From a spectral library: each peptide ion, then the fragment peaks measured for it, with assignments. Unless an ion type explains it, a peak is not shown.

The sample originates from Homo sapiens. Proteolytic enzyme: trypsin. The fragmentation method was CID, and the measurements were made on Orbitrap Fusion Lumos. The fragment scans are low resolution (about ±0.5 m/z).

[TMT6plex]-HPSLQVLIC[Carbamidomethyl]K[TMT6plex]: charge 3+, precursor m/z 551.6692
268.7:29 [y2²⁺]
325.3:77 [y3²⁺]
367.3:29 [b1]
376.3:148 [y1]
377.3:13 [y1 iso1]
381.8:69 [y4²⁺]
396.8:172 [b5²⁺]
431.4:28 [y5²⁺]
446.3:754 [b6²⁺ or b2-H2O]
502.9:999 [b7²⁺]
536.3:599 [y2]
537.3:42 [y2 iso1]
559.4:45 [b8²⁺]
639.5:140 [b9²⁺]
644.1:22 [y9²⁺]
649.4:340 [y3]
650.5:31 [y3 iso1]
762.6:117 [y4]
792.5:31 [b5]
861.6:27 [y5]
891.6:54 [b6]
1004.7:53 [b7]
Confidence: 99%

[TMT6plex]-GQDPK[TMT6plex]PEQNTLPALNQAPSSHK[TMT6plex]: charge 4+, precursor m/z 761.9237
376.3:96 [y1]
392.9:306 [y5²⁺]
513.3:140 [y2 or b3-NH3]
530.3:626 [b3]
531.4:153 [b3 iso1]
600.5:71 [y3]
687.5:68 [y4]
689.8:97 [y11²⁺]
777.7:147 [b10²⁺]
784.5:802 [y5]
785.5:296 [y5 iso1]
833.9:638 [b11²⁺]
839.5:999 [y19³⁺]
855.5:119 [y6]
856.6:54 [y6 iso1]
918.0:103 [y15²⁺ or b13²⁺]
975.0:310 [b14²⁺]
983.5:51 [y7]
1031.9:226 [b15²⁺]
1096.0:160 [b16²⁺]
1131.5:461 [b17²⁺]
Confidence: 99%